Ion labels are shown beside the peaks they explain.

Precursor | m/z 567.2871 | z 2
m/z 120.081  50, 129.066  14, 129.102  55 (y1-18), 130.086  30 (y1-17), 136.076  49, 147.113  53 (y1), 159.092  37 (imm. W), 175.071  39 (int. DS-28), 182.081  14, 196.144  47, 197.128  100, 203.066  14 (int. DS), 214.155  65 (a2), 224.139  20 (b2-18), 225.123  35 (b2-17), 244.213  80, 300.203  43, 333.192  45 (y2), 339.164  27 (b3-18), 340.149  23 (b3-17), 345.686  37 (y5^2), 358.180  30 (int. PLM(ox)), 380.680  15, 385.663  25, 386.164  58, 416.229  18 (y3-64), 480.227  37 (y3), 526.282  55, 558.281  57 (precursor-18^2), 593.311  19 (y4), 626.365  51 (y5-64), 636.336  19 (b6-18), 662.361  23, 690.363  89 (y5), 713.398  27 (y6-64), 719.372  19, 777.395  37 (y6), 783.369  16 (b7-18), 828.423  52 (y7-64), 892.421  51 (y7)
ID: QLDSPLM(ox)WK
Confidence: confident, 99%
Precursor mass error: +0.9 ppm
Share of listed intensity explained: 62%
Bond coverage: 7 of 8
Source protein: Coatomer alpha subunit, putative (EHI_088090, A0A8U0WPY0)
Protein positions: 647-655

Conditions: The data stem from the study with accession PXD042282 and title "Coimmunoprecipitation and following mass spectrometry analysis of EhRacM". The sample is from Entamoeba histolytica HM-1:IMSS. Proteins were digested with trypsin. The instrument in this experiment was Orbitrap Fusion Lumos.